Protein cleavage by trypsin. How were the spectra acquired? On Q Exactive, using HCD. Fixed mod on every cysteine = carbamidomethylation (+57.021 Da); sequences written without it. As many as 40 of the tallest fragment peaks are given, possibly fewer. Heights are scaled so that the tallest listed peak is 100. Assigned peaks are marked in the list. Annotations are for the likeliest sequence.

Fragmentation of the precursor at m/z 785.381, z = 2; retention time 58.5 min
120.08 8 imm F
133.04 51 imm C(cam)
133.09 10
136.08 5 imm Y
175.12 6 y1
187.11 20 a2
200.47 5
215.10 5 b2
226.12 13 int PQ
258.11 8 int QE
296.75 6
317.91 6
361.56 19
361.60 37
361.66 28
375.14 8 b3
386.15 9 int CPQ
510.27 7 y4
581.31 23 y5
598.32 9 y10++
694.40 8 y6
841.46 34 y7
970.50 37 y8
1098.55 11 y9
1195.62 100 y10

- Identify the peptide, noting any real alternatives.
  DVCPQEFIATYAR (confidence 99%)

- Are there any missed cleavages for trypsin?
  It has none.

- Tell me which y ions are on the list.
  y1, y4, y5, y6, y7, y8, y9 and y10.

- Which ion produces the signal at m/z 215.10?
  That's b2 at m/z 215.10, in other words the first 2 residues (DV), charge 1+.

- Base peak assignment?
  The peak at m/z 1195.62 is assigned to y10, which represents the last 10 residues (PQEFIATYAR), charge 1+.